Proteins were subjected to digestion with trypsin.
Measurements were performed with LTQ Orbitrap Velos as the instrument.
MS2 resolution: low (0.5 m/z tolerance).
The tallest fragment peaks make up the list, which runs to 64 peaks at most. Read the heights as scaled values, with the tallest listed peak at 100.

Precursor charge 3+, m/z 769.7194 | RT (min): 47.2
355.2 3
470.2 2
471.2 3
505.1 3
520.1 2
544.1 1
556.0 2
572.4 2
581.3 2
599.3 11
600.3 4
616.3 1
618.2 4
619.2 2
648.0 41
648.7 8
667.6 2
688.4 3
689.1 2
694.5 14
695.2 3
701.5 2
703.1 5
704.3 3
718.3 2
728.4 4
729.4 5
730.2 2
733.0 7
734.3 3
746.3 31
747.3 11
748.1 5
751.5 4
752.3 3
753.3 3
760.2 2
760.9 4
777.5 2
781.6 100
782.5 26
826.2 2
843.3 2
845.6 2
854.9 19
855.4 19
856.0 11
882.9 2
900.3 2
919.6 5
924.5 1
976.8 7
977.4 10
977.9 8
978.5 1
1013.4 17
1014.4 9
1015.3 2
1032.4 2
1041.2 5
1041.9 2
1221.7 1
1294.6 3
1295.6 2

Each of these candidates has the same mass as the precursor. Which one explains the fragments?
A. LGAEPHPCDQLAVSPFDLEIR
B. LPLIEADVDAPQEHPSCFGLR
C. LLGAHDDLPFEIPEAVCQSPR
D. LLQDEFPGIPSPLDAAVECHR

Pick D, LLQDEFPGIPSPLDAAVECHR. The b and y ions that match come to 4 for A, 2 for B, 6 for C and 18 for D.

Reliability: very high, 99%
Interpreted peaks:
781.6 y15^2+
648.0 y12^2+ or b12^2+
746.3 b6
854.9 y16^2+
1013.4 y9 or b9
694.5 y19^3+
747.3 b6 13C
977.4 y18^2+
733.0 y14^2+
1041.2 y19^2+
729.4 b6-17
919.6 y17^2+
728.4 b6-18
355.2 b3
730.2 b6-17 13C
843.3 b7